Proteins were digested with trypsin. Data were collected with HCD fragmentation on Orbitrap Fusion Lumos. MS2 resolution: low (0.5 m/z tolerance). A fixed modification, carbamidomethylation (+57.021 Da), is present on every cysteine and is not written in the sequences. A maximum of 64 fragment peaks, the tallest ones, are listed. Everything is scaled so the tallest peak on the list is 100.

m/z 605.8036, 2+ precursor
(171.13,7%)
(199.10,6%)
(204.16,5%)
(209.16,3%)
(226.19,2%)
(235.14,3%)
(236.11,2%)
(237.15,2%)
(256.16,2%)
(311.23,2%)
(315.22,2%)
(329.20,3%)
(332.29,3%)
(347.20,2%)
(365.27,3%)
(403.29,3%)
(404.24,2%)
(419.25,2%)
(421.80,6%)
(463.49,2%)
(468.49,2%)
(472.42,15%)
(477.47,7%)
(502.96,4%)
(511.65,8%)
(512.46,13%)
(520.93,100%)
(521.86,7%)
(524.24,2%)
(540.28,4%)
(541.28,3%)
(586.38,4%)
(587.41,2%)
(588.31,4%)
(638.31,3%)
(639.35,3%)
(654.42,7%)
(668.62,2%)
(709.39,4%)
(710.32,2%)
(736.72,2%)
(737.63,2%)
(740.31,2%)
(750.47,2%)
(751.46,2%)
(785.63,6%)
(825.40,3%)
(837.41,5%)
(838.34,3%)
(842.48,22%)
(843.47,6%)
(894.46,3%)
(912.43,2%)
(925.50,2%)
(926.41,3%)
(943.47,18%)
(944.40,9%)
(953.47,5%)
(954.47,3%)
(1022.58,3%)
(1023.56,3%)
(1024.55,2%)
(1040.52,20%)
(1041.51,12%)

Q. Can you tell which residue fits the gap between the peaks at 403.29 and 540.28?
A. The spacing of 136.99 matches histidine (H), whose residue mass is 137.06.

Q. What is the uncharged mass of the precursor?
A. 1209.593 Da = 2 × (m/z − 1.00728).

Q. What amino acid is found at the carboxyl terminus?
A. Lysine, K.

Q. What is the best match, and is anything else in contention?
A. {"GIPTGMNHAQGK": "99%"}

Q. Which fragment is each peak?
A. 171.13 is b2, 204.16 is y2, 315.22 is y3-NH3, 332.29 is y3, 403.29 is y4, 421.80 is y8^2, 472.42 is y9^2, 520.93 is y10^2, 540.28 is y5, 825.40 is y8-NH3, 842.48 is y8, 843.47 is y8 iso1, 925.50 is y9-H2O, 926.41 is y9-NH3, 943.47 is y9, 944.40 is y9 iso1, 1022.58 is y10-H2O, 1040.52 is y10, 1041.51 is y10 iso1